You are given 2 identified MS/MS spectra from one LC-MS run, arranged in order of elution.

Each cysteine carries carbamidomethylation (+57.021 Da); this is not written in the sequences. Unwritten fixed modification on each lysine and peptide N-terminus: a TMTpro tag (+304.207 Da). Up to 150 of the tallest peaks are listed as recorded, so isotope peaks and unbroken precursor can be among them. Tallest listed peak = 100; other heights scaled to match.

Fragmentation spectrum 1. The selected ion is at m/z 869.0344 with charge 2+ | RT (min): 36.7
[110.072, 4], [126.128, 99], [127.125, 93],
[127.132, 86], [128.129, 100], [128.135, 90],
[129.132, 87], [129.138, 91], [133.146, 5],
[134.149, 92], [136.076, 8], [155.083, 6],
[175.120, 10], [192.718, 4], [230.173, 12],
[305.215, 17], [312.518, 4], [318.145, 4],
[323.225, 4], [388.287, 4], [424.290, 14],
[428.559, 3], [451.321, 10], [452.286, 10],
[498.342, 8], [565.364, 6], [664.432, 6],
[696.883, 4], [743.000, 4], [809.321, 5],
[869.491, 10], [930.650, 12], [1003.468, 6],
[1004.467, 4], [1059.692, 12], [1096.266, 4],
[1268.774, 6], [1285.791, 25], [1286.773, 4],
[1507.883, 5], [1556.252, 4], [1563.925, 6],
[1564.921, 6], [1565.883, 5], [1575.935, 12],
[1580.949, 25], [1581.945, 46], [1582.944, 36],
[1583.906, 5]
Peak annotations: 175.120 [y1 +R], 498.342 [y4 +PLL], 930.650 [y5 +K], 1059.692 [y6 +E], 1285.791 [y8 +PE], 452.286 [b1 +F], 424.290 [a1], 305.215 [cleaved tag], 126.128 [tag reporter], 127.125 [tag reporter], 127.132 [tag reporter], 128.129 [tag reporter], 128.135 [tag reporter], 129.132 [tag reporter], 129.138 [tag reporter], 133.146 [tag reporter], 134.149 [tag reporter]
Candidate: FPEEKPLLR 0.99

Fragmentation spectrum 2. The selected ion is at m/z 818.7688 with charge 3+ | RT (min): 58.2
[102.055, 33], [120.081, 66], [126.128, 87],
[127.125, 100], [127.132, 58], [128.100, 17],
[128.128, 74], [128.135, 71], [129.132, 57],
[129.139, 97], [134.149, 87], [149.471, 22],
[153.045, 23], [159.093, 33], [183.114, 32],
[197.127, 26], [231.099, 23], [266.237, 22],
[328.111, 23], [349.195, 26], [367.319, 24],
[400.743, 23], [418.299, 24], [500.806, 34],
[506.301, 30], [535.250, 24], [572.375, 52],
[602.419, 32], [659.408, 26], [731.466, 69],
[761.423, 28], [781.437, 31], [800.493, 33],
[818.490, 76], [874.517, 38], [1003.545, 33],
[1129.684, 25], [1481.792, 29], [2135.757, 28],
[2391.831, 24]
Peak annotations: 535.250 [y5], 761.423 [y7 +LI], 572.375 [b3 +GPL], 659.408 [b4 +S], 1003.545 [b7 +SQE], 102.055 [immonium E], 159.093 [immonium W], 126.128 [tag reporter], 127.125 [tag reporter], 127.132 [tag reporter], 128.128 [tag reporter], 128.135 [tag reporter], 129.132 [tag reporter], 129.139 [tag reporter], 134.149 [tag reporter]
Candidate: GPLSSQEVEYWILIGESSR 0.90
Source protein: Basic immunoglobulin-like variable motif-containing protein (Bivm, Q8CBX9)
Location: 346-364

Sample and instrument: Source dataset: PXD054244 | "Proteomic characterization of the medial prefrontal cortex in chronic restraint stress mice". This one is from Mus musculus. Protease used: trypsin. Spectra from Orbitrap Fusion Lumos.